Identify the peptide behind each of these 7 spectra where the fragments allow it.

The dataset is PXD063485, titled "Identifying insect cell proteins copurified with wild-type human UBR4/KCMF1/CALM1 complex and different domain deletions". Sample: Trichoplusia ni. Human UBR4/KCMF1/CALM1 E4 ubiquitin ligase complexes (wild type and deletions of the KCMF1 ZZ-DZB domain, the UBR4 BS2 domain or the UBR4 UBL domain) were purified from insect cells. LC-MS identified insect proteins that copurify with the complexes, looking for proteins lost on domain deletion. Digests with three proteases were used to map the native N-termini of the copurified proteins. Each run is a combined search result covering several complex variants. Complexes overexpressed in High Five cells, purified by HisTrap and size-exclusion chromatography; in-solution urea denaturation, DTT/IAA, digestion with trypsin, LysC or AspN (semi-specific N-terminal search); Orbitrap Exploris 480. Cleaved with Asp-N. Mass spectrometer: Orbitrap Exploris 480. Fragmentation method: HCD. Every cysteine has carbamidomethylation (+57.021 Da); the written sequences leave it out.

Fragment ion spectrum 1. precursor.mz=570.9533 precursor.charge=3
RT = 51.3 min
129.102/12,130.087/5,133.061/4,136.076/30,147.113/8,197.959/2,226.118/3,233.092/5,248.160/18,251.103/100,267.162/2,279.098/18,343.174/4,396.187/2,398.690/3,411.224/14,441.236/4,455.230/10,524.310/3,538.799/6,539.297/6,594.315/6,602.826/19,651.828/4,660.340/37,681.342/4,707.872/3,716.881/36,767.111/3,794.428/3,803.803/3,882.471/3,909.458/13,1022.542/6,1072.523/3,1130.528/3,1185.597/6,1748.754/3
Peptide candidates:
1. DYIDQGRNPQLYTK	99%
Modifications: none
Explained intensity: 79%
Measured neutral mass: 1709.838 Da
Fragment assignments:
| m/z | ion |
|---|---|
| 147.11 | y1 +K |
| 248.16 | y2 +T |
| 411.22 | y3 +Y |
| 524.31 | y4 +L |
| 538.80 | y9^2 |
| 602.83 | y10^2 +Q |
| 660.34 | y11^2 +D |
| 716.88 | y12^2 +I |
| 279.10 | b2 +DY |
| 129.10 | y1-H2O |
| 130.09 | y1-NH3 |
| 594.32 | y10-NH3^2 |
| 651.83 | y11-NH3^2 |
| 707.87 | y12-H2O^2 |
| 251.10 | a2 |
| 226.12 | PQ internal |
| 136.08 | Imm-Y |
| 539.30 | y9^2 13C |

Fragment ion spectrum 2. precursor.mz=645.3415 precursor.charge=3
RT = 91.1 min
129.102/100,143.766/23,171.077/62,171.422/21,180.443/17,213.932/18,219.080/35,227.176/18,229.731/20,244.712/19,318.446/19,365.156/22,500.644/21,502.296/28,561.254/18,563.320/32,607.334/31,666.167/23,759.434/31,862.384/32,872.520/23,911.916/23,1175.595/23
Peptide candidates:
1. DMGAKMIDSLLKEKVQAG	60%
Measured neutral mass: 1933.003 Da
Fragment assignments:
| m/z | ion |
|---|---|
| 502.30 | y5 |
| 759.43 | y7 +KE |
| 872.52 | y8 +L |
| 563.32 | y16^3 |
| 862.38 | b8 |
| 1175.60 | b11 +SLL |
| 219.08 | a2 |

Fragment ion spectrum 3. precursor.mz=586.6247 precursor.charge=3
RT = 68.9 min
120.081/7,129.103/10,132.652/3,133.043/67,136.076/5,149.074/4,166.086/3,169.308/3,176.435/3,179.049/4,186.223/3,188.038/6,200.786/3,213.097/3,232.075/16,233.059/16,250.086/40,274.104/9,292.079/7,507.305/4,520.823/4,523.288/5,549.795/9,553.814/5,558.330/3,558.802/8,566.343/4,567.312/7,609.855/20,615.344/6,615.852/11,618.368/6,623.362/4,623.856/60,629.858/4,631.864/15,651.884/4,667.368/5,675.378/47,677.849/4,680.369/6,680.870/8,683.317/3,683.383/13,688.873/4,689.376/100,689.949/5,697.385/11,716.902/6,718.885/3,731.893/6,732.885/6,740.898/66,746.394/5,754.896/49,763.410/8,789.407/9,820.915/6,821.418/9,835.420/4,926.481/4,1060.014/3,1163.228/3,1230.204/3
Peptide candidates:
1. DTPRVHRLSALMMCA	90%
Modifications: only the fixed ones
Explained intensity: 47%
Measured neutral mass: 1756.852 Da
Fragment assignments:
| m/z | ion |
|---|---|
| 250.09 | y2 +CA |
| 567.31 | b10^2 |
| 623.86 | b11^2 +L |
| 689.38 | b12^2 +M |
| 754.90 | b13^2 +M |
| 232.08 | y2-H2O |
| 558.80 | b10-NH3^2 |
| 615.34 | b11-NH3^2 |
| 680.37 | b12-H2O^2 |
| 133.04 | Imm-C(cam) |
| 680.87 | b12-H2O^2 13C |

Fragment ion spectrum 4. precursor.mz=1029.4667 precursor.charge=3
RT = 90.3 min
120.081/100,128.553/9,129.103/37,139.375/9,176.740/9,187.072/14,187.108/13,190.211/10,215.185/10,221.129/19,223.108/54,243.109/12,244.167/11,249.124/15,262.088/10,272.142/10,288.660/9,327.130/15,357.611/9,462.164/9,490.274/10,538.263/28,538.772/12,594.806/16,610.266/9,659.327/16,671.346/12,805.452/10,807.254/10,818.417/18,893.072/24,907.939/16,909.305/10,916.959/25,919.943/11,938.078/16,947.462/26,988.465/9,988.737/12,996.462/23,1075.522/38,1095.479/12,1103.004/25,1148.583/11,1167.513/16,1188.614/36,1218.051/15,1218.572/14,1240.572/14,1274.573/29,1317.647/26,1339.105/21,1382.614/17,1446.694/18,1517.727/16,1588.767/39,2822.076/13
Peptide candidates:
1. DASLRQFEQLEEAAKDCPDETNQSTFG	90%
Modifications: only the fixed ones
Explained intensity: 54%
Measured neutral mass: 3085.378 Da
Fragment assignments:
| m/z | ion |
|---|---|
| 223.11 | y2 +FG |
| 187.07 | b2 +DA |
| 671.35 | b6 |
| 818.42 | b7 +F |
| 947.46 | b8 +E |
| 1075.52 | b9 +Q |
| 538.26 | b9^2 |
| 1188.61 | b10 +L |
| 594.81 | b10^2 |
| 1317.65 | b11 +E |
| 659.33 | b11^2 |
| 1446.69 | b12 +E |
| 1517.73 | b13 +A |
| 1588.77 | b14 +A |
| 996.46 | b17^2 +KDC |
| 1274.57 | b22^2 |
| 907.94 | b16-NH3^2 |
| 221.13 | TF-CO internal |
| 243.11 | NQ internal |
| 249.12 | TF internal |
| 120.08 | Imm-F |

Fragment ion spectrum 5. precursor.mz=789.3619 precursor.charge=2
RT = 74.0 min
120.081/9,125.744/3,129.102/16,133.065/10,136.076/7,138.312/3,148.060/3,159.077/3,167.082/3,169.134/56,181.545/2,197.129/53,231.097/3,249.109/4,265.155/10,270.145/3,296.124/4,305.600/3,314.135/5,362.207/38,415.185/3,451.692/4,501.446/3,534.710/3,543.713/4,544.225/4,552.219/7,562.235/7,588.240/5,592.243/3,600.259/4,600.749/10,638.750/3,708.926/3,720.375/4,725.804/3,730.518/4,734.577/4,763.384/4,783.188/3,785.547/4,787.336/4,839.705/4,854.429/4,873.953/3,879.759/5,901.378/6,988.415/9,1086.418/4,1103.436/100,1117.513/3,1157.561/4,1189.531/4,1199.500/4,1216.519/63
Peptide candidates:
1. DSNAQRNDSDLPVF	90%
Modifications: none
Explained intensity: 67%
Measured neutral mass: 1576.709 Da
Fragment assignments:
| m/z | ion |
|---|---|
| 265.16 | y2 +VF |
| 362.21 | y3 +P |
| 901.38 | b8 |
| 988.42 | b9 +S |
| 1103.44 | b10 +D |
| 552.22 | b10^2 |
| 1216.52 | b11 +L |
| 1086.42 | b10-NH3 |
| 543.71 | b10-NH3^2 |
| 1199.50 | b11-NH3 |
| 169.13 | PV-CO internal |
| 197.13 | PV internal |
| 120.08 | Imm-F |

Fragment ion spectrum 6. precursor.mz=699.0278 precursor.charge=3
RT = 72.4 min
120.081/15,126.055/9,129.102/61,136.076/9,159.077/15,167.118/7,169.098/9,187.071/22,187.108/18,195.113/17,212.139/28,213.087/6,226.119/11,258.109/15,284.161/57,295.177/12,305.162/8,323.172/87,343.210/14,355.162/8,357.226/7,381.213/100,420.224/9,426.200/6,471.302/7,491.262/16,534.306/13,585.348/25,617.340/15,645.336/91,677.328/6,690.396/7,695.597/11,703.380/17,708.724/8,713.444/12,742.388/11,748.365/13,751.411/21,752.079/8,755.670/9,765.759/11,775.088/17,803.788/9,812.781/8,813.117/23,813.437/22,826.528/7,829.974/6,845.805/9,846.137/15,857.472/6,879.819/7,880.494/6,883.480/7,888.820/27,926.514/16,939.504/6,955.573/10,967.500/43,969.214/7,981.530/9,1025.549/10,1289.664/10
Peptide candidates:
1. DAAPAPPQPPQPPQPPQPPPA	99%
Modifications: none
Explained intensity: 43%
Measured neutral mass: 2094.062 Da
Fragment assignments:
| m/z | ion |
|---|---|
| 187.11 | y2 +PA |
| 284.16 | y3 +P |
| 381.21 | y4 +P |
| 703.38 | y7 +PPQ |
| 1025.55 | y10 +PPQ |
| 187.07 | b2 +DA |
| 258.11 | b3 +A |
| 355.16 | b4 +P |
| 426.20 | b5 +A |
| 748.37 | b8 +PPQ |
| 169.10 | y2-H2O |
| 159.08 | a2 |
| 323.17 | PPQ internal |
| 420.22 | PPQP internal |
| 491.26 | PAPPQ internal |
| 645.34 | PPQPPQ internal |

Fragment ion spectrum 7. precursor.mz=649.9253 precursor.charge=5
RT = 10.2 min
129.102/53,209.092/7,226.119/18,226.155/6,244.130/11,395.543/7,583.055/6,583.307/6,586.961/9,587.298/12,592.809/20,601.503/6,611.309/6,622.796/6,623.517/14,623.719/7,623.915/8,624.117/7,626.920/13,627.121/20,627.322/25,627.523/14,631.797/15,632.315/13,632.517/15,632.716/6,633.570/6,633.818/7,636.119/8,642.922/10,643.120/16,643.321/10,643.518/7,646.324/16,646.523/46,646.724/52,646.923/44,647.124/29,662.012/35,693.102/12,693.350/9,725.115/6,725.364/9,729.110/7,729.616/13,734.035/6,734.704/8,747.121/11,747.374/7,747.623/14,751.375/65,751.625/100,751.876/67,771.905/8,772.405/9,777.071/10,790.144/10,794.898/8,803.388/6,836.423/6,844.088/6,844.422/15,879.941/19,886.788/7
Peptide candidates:
1. DKSEQKSDKSEPKSEKTEHRSERAETKA	90%
Modifications: none
Explained intensity: 46%
Measured neutral mass: 3244.590 Da
Fragment assignments:
| m/z | ion |
|---|---|
| 592.81 | y10^2 |
| 395.54 | y10^3 |
| 771.91 | y13^2 +KTE |
| 836.42 | y14^2 +E |
| 879.94 | y15^2 +S |
| 586.96 | y15^3 |
| 662.01 | y17^3 +PK |
| 734.04 | y19^3 +SE |
| 844.09 | y22^3 +SDK |
| 886.79 | y23^3 +K |
| 626.92 | y27^5 |
| 244.13 | b2 +DK |
| 803.39 | b7 |
| 631.80 | b11^2 |
| 611.31 | b16^3 |
| 226.12 | b2-H2O |
| 622.80 | b11-H2O^2 |
| 646.32 | precursor-H2O^5 |
| 646.52 | precursor-NH3^5 |
| 587.30 | y15^3 13C |
| 627.12 | y27^5 13C |
| 627.32 | y27^5 13C2 |
| 627.52 | y27^5 13C3 |
| 646.72 | precursor-NH3^5 13C |
| 646.92 | precursor-NH3^5 13C2 |
| 647.12 | precursor-NH3^5 13C3 |
| 772.41 | y13^2 13C |
| 844.42 | y22^3 13C |